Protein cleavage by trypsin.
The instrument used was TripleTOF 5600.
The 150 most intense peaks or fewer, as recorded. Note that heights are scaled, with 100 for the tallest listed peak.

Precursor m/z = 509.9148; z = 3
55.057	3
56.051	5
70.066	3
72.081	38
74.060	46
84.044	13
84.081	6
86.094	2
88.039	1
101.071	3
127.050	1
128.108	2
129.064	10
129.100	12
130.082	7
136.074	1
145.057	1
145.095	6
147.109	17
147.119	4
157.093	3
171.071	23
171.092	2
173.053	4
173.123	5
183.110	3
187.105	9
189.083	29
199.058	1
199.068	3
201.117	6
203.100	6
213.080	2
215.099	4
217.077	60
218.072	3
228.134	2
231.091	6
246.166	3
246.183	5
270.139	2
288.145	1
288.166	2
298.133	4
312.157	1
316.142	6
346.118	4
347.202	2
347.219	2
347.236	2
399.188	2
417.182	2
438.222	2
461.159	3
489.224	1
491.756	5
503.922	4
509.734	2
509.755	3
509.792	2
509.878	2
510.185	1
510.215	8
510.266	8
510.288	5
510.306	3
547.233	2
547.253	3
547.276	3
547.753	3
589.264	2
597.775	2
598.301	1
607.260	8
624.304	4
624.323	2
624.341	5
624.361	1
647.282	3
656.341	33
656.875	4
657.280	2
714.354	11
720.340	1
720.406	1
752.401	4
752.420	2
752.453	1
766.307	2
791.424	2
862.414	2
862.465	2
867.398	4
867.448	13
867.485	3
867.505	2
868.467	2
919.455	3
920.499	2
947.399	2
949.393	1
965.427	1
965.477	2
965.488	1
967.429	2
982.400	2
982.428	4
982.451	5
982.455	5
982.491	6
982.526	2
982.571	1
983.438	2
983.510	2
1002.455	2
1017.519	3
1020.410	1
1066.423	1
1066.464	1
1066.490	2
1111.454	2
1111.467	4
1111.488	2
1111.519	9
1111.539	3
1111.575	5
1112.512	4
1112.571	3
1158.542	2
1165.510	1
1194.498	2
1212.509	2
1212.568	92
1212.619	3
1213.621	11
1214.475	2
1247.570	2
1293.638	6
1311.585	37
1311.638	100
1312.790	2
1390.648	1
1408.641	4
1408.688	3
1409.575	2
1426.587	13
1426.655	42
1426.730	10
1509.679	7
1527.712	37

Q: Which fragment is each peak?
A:
y1: 147.109
y1(2+): 74.060
y2: 246.183
y3: 347.236
y5: 624.341
y6: 752.420
y7: 867.448
y8: 982.491
y8(2+): 491.756
y9: 1111.519
y10: 1212.568
y11: 1311.638
y11(2+): 656.341
y12: 1426.655
b2: 217.077
b3: 316.142
b4: 417.182
y1-18: 129.100
y1-17: 130.082
y8-17: 965.477
y9-18(2+): 547.253
y9-17(2+): 547.753
y10-18(2+): 597.775
y11-18: 1293.638
y12-18: 1408.641
b2-18: 199.068
b3-18: 298.133
b4-18: 399.188
a2: 189.083
a3: 288.145
prec-18(3+): 503.922
prec: 1527.712
internal DV-28: 187.105
internal DV: 215.099
internal TED: 346.118
V immonium: 72.081
E-18 immonium: 84.044
K-17 immonium: 84.081
D immonium: 88.039
Y immonium: 136.074
y9 M+1: 1112.512

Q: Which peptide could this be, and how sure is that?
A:
* TDVTEDDKNYTVK 0.99

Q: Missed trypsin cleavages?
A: Number missed: 1, directly after K8.

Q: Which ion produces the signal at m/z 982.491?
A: The annotation at m/z 982.491 is y8, which stands for the last 8 residues (DDKNYTVK), charge 1+.

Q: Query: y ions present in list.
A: y1, y2, y3, y5, y6, y7, y8, y9, y10, y11 and y12.

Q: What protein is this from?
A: Heat shock protein Hsp20 (Lreu_1307, A5VL40, Limosilactobacillus reuteri), residues 39 to 51.